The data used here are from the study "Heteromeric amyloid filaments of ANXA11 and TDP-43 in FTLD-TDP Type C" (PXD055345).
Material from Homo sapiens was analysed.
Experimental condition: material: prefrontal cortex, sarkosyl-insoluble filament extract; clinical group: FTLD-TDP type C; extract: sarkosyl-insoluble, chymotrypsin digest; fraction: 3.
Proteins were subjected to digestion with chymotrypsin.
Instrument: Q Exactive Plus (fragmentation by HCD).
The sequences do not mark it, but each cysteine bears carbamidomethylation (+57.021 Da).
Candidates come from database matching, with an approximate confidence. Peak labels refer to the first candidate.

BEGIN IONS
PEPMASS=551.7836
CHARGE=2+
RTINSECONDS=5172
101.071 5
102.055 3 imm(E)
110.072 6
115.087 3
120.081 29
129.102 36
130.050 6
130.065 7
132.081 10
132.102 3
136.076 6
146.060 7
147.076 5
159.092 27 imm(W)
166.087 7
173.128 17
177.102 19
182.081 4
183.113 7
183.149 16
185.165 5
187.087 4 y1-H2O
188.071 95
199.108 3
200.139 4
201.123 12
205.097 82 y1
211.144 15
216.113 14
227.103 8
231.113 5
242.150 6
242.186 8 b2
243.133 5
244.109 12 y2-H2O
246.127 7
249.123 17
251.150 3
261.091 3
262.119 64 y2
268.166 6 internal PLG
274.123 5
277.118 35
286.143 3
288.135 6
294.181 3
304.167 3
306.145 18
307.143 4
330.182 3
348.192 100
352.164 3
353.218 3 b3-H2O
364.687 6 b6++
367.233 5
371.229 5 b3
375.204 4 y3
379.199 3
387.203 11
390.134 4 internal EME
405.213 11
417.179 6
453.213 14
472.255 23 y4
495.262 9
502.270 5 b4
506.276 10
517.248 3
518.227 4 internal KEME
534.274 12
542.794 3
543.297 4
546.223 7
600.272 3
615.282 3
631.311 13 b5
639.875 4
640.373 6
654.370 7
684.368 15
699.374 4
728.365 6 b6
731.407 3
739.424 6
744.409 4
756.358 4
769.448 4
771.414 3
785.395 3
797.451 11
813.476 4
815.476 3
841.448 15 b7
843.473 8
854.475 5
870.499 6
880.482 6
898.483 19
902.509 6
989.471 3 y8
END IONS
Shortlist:
  LKEMEPLGW	confident
Calculated monoisotopic mass: 1101.5529 Da | Precursor mass error: -0.2 ppm | Share of listed intensity explained: 27% | Bonds covered: 8 of 8 | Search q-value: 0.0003 | Order not shown by the fragments: none